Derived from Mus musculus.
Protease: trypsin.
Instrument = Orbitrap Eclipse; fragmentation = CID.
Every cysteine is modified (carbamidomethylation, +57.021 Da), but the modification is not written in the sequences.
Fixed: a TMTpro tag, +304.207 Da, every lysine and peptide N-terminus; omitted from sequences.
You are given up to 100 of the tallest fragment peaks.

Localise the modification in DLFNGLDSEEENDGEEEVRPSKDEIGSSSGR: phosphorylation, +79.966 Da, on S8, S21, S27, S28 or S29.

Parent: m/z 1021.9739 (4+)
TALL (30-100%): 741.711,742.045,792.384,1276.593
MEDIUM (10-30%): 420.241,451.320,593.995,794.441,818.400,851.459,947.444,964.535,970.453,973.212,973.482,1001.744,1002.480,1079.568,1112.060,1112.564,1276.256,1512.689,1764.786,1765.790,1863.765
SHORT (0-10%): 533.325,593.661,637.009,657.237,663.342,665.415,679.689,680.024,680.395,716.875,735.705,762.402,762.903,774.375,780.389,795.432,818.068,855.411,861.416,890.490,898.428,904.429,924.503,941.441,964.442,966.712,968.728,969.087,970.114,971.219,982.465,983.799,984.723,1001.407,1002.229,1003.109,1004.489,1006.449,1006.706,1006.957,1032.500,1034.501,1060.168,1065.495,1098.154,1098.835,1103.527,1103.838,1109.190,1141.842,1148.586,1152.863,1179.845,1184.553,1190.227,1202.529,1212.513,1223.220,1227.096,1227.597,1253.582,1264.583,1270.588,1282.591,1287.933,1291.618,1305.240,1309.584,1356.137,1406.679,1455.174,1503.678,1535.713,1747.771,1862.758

The modification lies on S8, hence DLFNGLDS(ph)EEENDGEEEVRPSKDEIGSSSGR. Compatible with y(14)+++ at 593.661, y(18)+++ at 741.711 and y(18)++ at 1112.060: S8. Not compatible: S21. Fits S8, not S27: y(18)+++ at 741.711, y(8) at 792.384 and y(18)++ at 1112.060. Judged by y(18)+++ at 741.711, y(8) at 792.384 and y(18)++ at 1112.060, the fit is to S8 and not to S28.

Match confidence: very strong
Peak identities: y(18)+++ 13C (742.05); y(18)+++ (741.71); y(8) (792.38); b(13)-H3PO4 13C (1765.79); y(18)++ 13C (1112.56); b(7) (1079.57); b(13)-H3PO4 (1764.79); y(14)+++ 13C (594.00); y(18)++ (1112.06); b(6) (964.54); b(13) 13C (1863.77); b(5) (851.46); b(1) (420.24); b(4) (794.44); y(7) (663.34); y(12)++ 13C (762.90); b(3) (680.40); y(14)+++ (593.66); y(12)++ (762.40); b(2) (533.33); b(13) (1862.76); y(16)+++ 13C (680.02); b(8)-H3PO4 (1148.59); y(8)-H2O (774.38); b(10)-H3PO4 (1406.68); y(20)+++ (818.07); y(16)+++ (679.69); b(11)-H3PO4 (1535.71); b(22)+++ (1060.17)